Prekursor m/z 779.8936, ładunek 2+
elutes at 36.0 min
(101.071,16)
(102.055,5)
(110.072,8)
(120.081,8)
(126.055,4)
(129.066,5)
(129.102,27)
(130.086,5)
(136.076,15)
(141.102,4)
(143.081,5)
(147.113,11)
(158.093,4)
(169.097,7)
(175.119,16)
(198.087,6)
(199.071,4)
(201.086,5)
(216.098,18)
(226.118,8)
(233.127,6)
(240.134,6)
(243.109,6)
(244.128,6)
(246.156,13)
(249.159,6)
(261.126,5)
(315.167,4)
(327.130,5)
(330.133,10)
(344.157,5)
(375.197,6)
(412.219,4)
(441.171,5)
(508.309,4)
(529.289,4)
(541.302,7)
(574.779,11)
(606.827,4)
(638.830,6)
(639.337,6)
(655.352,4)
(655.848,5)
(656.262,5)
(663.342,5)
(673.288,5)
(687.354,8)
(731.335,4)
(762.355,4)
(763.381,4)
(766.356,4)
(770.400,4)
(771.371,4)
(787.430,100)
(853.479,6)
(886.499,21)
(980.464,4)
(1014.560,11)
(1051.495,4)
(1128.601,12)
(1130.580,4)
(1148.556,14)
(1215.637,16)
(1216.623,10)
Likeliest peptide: TNQSNQVPTTLEAR
Confidence in the match: 99%
PTMs: none
Elemental formula: C63H107N21O25
Theoretical neutral mass: 1557.7747 Da
Mass error: -1.3 ppm
Matched intensity: 51%
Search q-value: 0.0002
From protein: Lethal(2) giant larvae protein (l(2)gl, P08111)
Observed mass: 1557.773 Da
Order taken from the database: T1-N2, P8-L11
Fragment matches:
- 101.071: imm. Q
- 102.055: imm. E
- 158.093: y1-NH3
- 175.119: y1
- 198.087: b2-H2O
- 199.071: b2-NH3
- 201.086: internal EA
- 216.098: b2
- 243.109: internal NQ
- 246.156: y2
- 327.130: b3-NH3
- 344.157: b3
- 375.197: y3
- 656.262: b6-NH3
- 663.342: y12-H2O^2+
- 673.288: b6
- 770.400: y7-NH3
- 787.430: y7
- 886.499: y8
- 1014.560: y9
- 1128.601: y10
- 1215.637: y11

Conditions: This sample is of Drosophila melanogaster origin. Proteolysis: trypsin. Tandem mass spectra were obtained on Q Exactive by means of HCD fragmentation.